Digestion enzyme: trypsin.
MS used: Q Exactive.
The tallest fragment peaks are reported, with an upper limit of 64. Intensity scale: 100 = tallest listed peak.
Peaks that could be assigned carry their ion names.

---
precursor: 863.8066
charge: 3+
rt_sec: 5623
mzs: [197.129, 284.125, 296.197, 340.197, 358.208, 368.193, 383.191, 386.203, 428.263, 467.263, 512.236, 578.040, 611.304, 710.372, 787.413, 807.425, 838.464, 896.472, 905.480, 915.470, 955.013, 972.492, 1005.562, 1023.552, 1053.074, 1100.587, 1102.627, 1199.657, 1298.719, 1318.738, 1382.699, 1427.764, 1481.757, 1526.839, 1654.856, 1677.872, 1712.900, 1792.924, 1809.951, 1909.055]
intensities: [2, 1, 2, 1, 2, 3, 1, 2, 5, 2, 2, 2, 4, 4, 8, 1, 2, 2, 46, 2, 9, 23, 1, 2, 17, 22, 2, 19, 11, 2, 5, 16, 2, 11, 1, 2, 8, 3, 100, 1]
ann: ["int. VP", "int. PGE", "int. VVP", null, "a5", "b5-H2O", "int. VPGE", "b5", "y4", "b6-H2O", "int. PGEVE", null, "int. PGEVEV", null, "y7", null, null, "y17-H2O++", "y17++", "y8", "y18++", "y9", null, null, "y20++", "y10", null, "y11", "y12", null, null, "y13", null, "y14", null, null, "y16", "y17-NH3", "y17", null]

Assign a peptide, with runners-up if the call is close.
* GTAGVVPVVPGEVEVVKGQPFDVGPR | 99%

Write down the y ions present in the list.
y4, y7, y8, y9, y10, y11, y12, y13, y14, y16, y17, y18 and y20.

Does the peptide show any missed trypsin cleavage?
1, on the C-terminal side of K17.